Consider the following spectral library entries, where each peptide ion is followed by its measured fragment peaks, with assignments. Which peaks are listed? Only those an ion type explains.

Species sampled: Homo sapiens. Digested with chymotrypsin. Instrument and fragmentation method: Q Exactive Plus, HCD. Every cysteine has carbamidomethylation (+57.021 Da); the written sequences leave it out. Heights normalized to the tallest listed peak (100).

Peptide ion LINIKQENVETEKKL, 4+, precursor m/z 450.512
101.071|5 immonium Q, 102.055|16 immonium E, 132.102|24 y1, 199.180|100 a2, 227.175|16 b2, 260.196|20 y2, 309.695|5 y5++, 341.218|8 b3, 359.192|4 int. TEK, 365.212|6 y6-H2O++
374.216|4 y6++, 388.291|14 y3, 423.746|5 y7++, 486.944|5 y12+++, 487.282|7 y12+++ iso1, 500.246|7 int. KQEN, 517.334|4 y4, 524.958|16 y13+++, 562.653|8 y14+++, 618.383|27 y5
664.360|4 y11-H2O++, 664.859|11 y11-NH3++, 673.368|26 y11++, 721.397|6 y12-NH3++, 729.410|20 y6-H2O, 730.403|19 y6-NH3, 747.424|23 y6, 778.422|5 y13-NH3++, 786.935|8 y13++, 846.496|5 y7
Certainty: very high